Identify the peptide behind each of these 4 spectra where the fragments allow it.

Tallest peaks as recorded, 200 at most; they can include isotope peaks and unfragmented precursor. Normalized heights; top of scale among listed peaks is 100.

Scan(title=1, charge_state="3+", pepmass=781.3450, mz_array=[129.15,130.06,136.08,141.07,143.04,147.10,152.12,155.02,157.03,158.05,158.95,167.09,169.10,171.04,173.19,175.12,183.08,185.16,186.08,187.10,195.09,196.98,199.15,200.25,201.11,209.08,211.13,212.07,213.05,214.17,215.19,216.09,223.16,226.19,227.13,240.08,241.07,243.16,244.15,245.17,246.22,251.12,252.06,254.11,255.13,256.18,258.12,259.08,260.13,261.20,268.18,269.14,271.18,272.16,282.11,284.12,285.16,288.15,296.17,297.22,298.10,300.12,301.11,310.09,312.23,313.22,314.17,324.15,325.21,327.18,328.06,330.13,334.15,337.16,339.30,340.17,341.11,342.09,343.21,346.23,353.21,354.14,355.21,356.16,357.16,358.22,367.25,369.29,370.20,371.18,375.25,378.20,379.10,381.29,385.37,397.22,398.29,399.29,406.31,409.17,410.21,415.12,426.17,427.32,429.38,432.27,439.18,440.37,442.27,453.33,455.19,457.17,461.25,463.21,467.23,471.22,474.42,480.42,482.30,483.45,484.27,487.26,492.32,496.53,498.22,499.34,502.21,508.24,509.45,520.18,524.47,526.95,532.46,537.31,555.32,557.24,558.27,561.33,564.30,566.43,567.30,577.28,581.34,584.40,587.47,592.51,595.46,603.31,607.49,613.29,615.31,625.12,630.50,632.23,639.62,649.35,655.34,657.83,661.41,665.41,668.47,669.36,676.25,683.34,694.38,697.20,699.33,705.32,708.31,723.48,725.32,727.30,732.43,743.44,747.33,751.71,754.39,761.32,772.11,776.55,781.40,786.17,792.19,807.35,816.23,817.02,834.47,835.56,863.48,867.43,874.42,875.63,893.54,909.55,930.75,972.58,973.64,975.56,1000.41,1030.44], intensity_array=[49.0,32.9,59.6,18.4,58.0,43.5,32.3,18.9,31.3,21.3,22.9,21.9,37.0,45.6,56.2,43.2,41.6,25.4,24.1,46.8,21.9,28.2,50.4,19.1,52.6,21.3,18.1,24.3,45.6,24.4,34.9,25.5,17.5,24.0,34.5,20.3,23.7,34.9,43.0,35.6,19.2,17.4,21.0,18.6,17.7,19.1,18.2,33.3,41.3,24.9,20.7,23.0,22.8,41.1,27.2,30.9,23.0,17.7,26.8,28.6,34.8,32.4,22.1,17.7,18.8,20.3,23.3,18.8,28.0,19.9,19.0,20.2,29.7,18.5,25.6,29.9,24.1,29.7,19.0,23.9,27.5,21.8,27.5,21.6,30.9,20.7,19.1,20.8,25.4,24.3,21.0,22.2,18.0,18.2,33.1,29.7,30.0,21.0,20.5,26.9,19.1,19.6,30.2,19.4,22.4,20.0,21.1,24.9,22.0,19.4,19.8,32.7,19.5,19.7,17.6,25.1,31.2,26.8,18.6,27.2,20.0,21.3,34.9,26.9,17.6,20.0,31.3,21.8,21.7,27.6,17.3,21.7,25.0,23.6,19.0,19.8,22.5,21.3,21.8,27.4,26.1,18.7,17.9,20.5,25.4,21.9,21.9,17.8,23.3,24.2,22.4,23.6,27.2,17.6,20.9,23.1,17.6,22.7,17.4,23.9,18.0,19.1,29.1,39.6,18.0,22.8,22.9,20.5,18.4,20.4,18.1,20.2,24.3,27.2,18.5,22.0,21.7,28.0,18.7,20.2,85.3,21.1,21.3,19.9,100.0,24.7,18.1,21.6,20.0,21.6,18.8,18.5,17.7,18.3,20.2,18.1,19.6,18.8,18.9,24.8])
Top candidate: unidentified

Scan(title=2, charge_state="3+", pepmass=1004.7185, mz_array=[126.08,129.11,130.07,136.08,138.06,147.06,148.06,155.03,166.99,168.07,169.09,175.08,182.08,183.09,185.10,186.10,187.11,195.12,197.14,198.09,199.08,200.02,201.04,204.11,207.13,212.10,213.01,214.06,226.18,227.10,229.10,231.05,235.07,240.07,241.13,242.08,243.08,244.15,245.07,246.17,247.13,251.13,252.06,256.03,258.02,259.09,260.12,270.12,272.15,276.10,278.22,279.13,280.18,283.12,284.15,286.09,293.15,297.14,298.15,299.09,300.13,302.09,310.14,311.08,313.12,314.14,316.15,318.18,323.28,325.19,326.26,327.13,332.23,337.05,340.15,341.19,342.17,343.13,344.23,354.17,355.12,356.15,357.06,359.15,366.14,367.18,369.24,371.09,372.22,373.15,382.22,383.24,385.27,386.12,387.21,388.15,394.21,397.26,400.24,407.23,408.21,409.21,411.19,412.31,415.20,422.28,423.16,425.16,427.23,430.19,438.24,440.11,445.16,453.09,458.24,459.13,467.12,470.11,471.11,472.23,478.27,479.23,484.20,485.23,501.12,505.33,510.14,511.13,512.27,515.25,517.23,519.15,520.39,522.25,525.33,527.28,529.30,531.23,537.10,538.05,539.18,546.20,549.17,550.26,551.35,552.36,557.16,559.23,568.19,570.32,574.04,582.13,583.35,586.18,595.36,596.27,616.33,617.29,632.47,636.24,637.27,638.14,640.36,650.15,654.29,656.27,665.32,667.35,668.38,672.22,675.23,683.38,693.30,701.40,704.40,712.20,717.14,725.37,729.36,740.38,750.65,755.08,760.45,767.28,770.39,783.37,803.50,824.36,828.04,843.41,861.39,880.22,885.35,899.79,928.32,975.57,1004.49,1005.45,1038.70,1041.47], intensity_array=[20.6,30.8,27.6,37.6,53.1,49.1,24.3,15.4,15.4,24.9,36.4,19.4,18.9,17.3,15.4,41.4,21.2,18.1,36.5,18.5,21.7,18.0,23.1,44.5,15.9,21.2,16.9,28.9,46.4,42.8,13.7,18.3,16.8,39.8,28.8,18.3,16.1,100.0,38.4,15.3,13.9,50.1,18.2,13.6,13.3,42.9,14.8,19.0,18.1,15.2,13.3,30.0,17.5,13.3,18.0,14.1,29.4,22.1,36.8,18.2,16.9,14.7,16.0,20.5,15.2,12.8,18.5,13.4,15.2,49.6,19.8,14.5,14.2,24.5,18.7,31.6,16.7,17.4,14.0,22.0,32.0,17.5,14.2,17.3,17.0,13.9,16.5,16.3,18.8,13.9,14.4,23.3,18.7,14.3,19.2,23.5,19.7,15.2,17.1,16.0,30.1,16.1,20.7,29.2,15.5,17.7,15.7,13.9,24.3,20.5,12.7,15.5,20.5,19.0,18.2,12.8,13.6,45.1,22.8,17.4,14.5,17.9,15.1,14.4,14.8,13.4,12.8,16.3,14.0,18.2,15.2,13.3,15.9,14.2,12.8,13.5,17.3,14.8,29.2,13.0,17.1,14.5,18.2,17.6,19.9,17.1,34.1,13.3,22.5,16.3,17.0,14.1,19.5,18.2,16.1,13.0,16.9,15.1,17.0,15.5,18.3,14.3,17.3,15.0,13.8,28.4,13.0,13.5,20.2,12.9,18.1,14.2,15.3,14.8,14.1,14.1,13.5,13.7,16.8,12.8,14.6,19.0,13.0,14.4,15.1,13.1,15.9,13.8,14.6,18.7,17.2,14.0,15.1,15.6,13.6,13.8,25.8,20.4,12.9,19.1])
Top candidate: no confident match

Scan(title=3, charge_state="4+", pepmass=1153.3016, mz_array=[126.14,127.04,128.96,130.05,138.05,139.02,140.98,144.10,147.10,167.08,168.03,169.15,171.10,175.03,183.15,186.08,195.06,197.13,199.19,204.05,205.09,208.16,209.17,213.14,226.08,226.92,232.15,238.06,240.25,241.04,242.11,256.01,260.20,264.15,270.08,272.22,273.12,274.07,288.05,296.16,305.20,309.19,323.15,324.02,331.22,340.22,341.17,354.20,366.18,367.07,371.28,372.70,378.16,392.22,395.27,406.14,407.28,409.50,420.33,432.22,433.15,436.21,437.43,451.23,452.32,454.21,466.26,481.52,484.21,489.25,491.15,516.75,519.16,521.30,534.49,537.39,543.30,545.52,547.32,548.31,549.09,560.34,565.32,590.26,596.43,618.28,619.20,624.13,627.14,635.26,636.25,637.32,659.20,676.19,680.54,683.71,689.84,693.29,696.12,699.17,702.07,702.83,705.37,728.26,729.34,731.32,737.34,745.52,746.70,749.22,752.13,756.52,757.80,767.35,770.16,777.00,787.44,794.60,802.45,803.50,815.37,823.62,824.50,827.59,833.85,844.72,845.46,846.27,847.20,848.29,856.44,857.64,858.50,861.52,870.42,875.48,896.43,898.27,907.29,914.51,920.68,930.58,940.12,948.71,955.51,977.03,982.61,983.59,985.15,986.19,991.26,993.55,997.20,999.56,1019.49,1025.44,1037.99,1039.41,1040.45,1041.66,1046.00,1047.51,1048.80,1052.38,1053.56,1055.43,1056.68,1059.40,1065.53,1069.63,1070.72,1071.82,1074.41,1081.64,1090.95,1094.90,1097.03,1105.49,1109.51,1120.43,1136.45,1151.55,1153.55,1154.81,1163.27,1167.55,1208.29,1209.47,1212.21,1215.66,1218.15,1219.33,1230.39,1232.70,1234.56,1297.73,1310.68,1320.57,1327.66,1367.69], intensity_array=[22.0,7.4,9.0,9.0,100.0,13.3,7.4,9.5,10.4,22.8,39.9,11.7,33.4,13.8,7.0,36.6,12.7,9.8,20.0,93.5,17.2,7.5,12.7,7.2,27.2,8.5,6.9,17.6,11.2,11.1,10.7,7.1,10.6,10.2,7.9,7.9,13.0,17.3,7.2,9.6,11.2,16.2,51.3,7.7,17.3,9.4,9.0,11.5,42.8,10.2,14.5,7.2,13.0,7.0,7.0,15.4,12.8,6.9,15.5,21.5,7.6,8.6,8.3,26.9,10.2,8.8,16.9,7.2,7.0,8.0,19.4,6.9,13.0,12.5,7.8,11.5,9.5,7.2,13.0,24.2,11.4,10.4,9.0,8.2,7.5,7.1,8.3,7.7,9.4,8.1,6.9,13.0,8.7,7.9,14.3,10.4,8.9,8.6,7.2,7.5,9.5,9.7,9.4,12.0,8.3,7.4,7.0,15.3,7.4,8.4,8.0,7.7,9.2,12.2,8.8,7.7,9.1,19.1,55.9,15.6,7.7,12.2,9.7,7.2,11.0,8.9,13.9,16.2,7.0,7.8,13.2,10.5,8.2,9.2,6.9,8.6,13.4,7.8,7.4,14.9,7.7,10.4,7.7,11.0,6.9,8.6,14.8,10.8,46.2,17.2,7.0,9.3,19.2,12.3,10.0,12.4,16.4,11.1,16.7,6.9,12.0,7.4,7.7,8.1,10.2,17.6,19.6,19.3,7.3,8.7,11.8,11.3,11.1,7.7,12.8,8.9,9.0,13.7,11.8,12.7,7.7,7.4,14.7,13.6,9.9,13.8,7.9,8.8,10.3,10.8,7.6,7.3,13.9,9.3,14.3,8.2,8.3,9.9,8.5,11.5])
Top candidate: no confident match

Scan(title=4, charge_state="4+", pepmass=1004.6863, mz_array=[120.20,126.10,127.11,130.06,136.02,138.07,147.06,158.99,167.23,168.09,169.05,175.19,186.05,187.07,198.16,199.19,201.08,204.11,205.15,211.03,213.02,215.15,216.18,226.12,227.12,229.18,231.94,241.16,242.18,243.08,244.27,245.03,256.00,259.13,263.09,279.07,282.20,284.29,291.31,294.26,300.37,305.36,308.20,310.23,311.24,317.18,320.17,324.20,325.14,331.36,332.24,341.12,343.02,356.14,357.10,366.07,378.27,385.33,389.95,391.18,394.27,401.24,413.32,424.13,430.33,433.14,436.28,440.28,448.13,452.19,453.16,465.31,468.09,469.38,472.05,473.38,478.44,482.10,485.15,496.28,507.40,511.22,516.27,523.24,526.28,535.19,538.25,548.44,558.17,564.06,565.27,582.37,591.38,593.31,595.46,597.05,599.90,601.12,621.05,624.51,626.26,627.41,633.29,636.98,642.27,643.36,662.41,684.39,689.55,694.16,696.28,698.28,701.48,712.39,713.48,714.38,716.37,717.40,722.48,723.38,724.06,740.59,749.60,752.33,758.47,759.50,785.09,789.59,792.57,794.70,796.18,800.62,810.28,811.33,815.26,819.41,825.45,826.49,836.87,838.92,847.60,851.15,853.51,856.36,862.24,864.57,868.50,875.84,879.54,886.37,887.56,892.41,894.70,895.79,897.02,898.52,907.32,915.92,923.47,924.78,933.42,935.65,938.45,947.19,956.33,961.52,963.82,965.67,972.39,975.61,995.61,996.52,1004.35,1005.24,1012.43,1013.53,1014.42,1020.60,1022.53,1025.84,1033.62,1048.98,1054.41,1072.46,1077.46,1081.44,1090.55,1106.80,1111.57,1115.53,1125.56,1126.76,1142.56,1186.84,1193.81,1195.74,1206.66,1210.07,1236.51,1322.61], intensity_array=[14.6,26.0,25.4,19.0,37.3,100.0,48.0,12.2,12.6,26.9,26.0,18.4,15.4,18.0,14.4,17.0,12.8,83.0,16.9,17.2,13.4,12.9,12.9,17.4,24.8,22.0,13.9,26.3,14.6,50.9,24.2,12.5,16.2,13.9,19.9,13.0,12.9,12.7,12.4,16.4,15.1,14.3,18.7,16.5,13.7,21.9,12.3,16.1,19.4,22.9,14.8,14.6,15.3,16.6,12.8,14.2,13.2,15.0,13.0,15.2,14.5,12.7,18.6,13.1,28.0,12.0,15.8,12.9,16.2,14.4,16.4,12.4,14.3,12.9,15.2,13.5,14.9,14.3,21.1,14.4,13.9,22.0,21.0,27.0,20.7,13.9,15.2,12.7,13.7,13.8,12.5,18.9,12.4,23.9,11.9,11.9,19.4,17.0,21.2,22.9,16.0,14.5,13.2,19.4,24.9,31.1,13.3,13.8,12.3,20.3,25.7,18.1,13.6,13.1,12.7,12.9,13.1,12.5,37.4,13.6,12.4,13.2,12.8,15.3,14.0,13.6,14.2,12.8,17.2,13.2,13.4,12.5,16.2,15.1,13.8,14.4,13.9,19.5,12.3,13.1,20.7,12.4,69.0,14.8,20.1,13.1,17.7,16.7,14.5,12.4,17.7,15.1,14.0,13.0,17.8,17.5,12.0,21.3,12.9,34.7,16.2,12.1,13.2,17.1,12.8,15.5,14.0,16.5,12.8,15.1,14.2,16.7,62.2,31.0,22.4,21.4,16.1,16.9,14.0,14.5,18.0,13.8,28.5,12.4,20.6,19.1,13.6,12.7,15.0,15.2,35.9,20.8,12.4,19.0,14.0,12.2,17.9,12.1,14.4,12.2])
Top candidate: unassigned

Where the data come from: The sample material stems from Mus musculus. MS instrument: Orbitrap Fusion Lumos. Fragments were measured at unit resolution, so match them within 0.5 m/z.